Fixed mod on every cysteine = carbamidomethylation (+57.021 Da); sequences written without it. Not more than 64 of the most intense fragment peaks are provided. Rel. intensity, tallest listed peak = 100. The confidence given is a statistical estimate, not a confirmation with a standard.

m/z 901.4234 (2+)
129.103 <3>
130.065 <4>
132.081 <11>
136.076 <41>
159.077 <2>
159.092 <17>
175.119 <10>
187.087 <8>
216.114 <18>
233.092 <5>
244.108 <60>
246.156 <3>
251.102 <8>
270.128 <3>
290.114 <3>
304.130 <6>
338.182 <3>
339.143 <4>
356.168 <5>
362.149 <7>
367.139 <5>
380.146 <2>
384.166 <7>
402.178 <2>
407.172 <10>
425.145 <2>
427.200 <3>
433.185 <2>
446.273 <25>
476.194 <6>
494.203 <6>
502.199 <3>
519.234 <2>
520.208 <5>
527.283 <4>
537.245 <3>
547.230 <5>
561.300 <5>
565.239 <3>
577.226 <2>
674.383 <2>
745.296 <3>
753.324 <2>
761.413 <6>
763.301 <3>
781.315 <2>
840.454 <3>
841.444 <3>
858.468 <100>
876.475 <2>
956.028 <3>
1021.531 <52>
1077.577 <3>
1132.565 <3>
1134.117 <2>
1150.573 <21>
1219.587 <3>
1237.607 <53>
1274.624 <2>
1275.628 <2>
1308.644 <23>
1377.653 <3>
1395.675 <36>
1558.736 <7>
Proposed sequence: GWYSASEYPSLDSLAR
How sure: very strong
Modifications: none
Calculated mass: 1800.8319 Da
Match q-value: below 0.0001
Taxon: Myxococcus xanthus
Neutral mass: 1800.832 Da
Residues the ladder does not order: G1-W2, S13-L14
What each peak is: Y immonium (136.076); internal SA (159.077); W immonium (159.092); y1 (175.119); a2 (216.114); internal YS-H2O (233.092); b2 (244.108); y2 (246.156); internal YS (251.102); internal SEY (380.146); b3 (407.172); y4 (446.273); b4-H2O (476.194); b4 (494.203); a5 (537.245); b5-H2O (547.230); y5 (561.300); b5 (565.239); y6 (674.383); a7 (753.324); y7 (761.413); b7-H2O (763.301); b7 (781.315); y8-H2O (840.454); y8-NH3 (841.444); y8 (858.468); y9 (1021.531); y10-H2O (1132.565); y10 (1150.573); y11-H2O (1219.587); y11 (1237.607); y12 (1308.644); y13-H2O (1377.653); y13 (1395.675); y14 (1558.736)

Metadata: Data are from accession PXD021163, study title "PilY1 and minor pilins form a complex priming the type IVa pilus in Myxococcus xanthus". Sample origin: Myxococcus xanthus DK 1622. Recorded for this sample: strain: DK1622 derivative. Digestion of the proteins employed trypsin. Acquired on Q Exactive.